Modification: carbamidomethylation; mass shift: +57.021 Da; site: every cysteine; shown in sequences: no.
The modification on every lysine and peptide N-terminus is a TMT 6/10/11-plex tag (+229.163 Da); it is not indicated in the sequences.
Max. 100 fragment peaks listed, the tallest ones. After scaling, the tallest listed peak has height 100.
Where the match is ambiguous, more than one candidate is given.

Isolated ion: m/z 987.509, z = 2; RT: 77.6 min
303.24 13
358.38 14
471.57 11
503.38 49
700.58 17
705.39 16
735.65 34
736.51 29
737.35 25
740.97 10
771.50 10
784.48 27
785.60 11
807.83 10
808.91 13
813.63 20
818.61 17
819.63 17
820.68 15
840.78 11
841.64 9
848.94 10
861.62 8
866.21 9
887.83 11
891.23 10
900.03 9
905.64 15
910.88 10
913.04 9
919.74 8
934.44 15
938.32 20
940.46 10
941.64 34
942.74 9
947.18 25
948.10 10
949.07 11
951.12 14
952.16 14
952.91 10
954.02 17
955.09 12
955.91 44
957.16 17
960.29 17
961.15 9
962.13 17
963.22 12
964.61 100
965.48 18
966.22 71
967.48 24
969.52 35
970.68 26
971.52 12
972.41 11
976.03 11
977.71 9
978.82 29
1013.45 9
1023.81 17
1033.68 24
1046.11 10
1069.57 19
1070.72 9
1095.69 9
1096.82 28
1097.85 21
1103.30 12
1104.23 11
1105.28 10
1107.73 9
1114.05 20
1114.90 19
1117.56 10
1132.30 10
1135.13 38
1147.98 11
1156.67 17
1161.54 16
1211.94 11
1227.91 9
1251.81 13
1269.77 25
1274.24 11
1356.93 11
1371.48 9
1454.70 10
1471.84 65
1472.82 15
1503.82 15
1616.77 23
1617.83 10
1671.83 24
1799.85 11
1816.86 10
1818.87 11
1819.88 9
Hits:
- QIS[Formyl]NLQQSISDAEQR | 0.90
Modified residues: formylation on S3 | Formula: C78[13C]4H137N24[15N]O31 | Theoretical neutral mass: 1973.0017 Da | Matched intensity: 31% | Cleavages seen: 12 of 14 | From protein: Keratin, type II cytoskeletal 1 (KRT1, P04264) | Protein's organism: Homo sapiens
Labelled peaks: y2 = 303.24 | y4 = 503.38 | y6 = 705.39 | y7 = 818.61 | y8 = 905.64 | y9 = 1033.68 | y10 = 1161.54 | y13 = 1503.82 | y14 = 1616.77 | b1 = 358.38 | b2 = 471.57 | b4 = 700.58 | b5 = 813.63 | b6 = 941.64 | b7 = 1069.57 | b8 = 1156.67 | b9 = 1269.77 | b10 = 1356.93 | b11 = 1471.84 | b13 = 1671.83 | b14 = 1799.85 | b9-H2O = 1251.81 | p-H2O^2 = 978.82 | b6 isotope = 942.74 | b7 isotope = 1070.72 | b11 isotope = 1472.82 | y14 isotope = 1617.83

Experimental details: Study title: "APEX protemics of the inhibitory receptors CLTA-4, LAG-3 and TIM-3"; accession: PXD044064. Source species: Mus musculus. Sample conditions: strain: CL4 TCR transgenic BALB/c; material: CD8+ cytotoxic T cells; medium: IL-2 medium; extract: streptavidin pull-down of APEX2 biotinylated proteins. The enzyme used for digestion was trypsin. Fragmentation: CID; instrument: Orbitrap Fusion. Fragments were measured at unit resolution, so match them within 0.5 m/z.